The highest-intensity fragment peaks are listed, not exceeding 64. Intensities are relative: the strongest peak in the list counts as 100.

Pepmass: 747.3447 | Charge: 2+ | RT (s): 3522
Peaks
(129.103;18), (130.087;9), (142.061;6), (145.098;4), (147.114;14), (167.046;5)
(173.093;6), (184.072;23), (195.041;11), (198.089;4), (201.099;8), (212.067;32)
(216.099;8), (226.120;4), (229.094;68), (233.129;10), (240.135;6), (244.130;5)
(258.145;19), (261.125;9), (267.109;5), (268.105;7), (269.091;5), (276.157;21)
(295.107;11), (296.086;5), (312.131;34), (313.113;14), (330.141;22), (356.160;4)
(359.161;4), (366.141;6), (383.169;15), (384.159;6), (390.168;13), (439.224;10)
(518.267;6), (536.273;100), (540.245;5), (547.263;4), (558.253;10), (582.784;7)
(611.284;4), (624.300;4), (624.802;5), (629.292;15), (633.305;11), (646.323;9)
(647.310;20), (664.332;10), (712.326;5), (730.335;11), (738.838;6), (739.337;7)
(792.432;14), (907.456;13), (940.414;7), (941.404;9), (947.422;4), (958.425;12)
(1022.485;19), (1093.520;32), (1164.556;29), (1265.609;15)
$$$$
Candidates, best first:
1. NNTAADDKQPYEK | very high, 99%
Modified residues: none
Formula: C62H96N18O25
Calculated mass: 1492.6794 Da
Backbone bonds with an ion: 11 of 12
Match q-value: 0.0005
From protein: High mobility group protein B1 (HMGB1, P09429)
Residues: 134-146
Taxon: Homo sapiens
Precursor neutral mass: 1492.675 Da
Order taken from the database: none
Annotated peaks: {"y1": 147.114, "y2": 276.157, "y3": 439.224, "y4": 536.273, "y5": 664.332, "y6": 792.432, "y7": 907.456, "y8": 1022.485, "y9": 1093.520, "y9(2+)": 547.263, "y10": 1164.556, "y10(2+)": 582.784, "y11": 1265.609, "y11(2+)": 633.305, "b2": 229.094, "b3": 330.141, "b9": 958.425, "y1-18": 129.103, "y1-17": 130.087, "y2-18": 258.145, "y4-18": 518.267, "y5-18": 646.323, "y5-17": 647.310, "y11-18(2+)": 624.300, "b2-17": 212.067, "b3-18": 312.131, "b3-17": 313.113, "b4-18": 383.169, "b9-18": 940.414, "b9-17": 941.404, "a2": 201.099, "prec-17(2+)": 738.838, "int TA-28": 145.098, "int TA": 173.093, "int NT-18": 198.089, "int NT": 216.099, "int QP": 226.120, "int PY-28": 233.129, "int DK": 244.130, "int PY": 261.125, "int DDK": 359.161, "int PYE": 390.168, "y11-18(2+) isotope": 624.802, "prec-17(2+) isotope": 739.337}

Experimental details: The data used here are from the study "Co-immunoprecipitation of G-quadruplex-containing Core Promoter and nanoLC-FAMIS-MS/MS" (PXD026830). The sample originates from Homo sapiens. Protein digestion was performed with trypsin. Note that the data were acquired on Orbitrap Exploris 480 with HCD fragmentation.